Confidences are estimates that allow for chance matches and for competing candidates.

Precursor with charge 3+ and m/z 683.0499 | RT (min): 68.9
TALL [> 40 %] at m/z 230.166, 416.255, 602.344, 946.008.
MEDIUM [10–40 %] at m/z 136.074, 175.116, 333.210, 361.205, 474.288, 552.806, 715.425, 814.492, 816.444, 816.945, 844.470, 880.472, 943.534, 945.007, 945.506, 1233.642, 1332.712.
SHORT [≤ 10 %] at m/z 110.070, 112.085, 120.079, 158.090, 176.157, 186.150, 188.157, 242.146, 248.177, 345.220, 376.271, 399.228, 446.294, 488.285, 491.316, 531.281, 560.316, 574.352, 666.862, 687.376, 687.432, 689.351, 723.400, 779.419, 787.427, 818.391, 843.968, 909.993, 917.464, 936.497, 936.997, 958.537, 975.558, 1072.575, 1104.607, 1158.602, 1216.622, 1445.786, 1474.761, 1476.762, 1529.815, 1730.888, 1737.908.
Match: [+229.1629]-MLQLVEESK[+229.1629]DAGIR
Probability: 99%
Modified residues: a TMT 6/10/11-plex tag on the N-terminus and a TMT 6/10/11-plex tag on K9
Theoretical neutral mass: 2046.1549 Da
Error: -13.2 ppm
Bonds covered: 12 of 13
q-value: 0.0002
Organism: Mus musculus
Neutral mass: 2046.128 Da
Stretches of unproven order: S8-K9
Matched peaks:
- 416.255: y(4)
- 230.166: tag ion
- 602.344: b(3)
- 715.425: b(4)
- 175.116: y(1)
- 361.205: b(1)
- 474.288: b(2)
- 816.945: b(10)(2+)+i
- 816.444: b(10)(2+)
- 333.210: a(1)
- 814.492: b(5)
- 844.470: y(13)(2+)+i
- 1233.642: y(9)
- 1332.712: y(10)
- 552.806: y(8)(2+)
- 880.472: b(12)(2+)
- 943.534: b(6)
- 488.285: y(7)(2+)
- 242.146: LQ internal
- 843.968: y(13)(2+)
- 787.427: y(12)(2+)
- 723.400: y(11)(2+)
- 975.558: y(7)
- 158.090: y(1)-NH3
- 560.316: SK[+229.1629]D internal
- 1072.575: b(7)
- 1216.622: y(9)-NH3
- 1445.786: y(11)
- 1104.607: y(8)
- 574.352: a(3)
- 689.351: ESK[+229.1629]D internal
- 345.220: y(3)
- 666.862: y(10)(2+)
- 112.085: imm. R-NH3
- 531.281: y(5)
- 687.432: a(4)
- 446.294: a(2)
- 399.228: y(4)-NH3
- 958.537: y(7)-NH3

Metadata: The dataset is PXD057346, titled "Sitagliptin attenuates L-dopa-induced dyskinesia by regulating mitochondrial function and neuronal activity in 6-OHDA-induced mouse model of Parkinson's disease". organism=Mus musculus. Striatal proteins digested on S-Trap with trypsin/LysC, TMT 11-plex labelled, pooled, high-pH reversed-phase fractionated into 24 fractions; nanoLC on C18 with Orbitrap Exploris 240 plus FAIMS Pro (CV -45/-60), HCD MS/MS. Recorded for this sample: run type: fraction series; material: striatum; mixed conditions: vehicle + L-dopa and sitagliptin + L-dopa; fraction: fraction 05. Enzymatic digestion was performed using trypsin. Run on Orbitrap Exploris 240, fragmented with HCD.